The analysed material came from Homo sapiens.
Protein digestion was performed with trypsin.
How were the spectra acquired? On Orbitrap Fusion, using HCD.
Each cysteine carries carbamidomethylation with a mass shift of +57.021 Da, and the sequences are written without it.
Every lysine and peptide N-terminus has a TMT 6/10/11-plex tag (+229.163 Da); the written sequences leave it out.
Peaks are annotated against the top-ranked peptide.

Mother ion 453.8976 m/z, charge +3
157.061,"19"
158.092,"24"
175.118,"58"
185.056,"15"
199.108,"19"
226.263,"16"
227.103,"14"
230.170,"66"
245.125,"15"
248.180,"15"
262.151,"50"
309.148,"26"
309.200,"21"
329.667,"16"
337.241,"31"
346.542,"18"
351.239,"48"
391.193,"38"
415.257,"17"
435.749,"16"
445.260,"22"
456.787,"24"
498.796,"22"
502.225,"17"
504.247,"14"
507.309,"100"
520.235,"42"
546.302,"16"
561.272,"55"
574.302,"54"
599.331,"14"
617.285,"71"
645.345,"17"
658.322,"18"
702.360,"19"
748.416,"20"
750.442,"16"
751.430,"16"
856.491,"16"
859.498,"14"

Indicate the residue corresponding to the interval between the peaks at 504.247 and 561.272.
Gap: 57.025 | Match: glycine (G) | Residue mass: 57.021

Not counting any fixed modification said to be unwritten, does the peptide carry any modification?
Negative.

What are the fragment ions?
175.118 y1, 504.247 y5, 561.272 y6, 658.322 y7, 329.667 y7++, 445.260 b3, 574.302 b4, 645.345 b5, 702.360 b6, 158.092 y1-NH3, 230.170 intact tag

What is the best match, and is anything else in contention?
{"SAGEAGPGGSQGR": 0.99}

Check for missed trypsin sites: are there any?
There are none.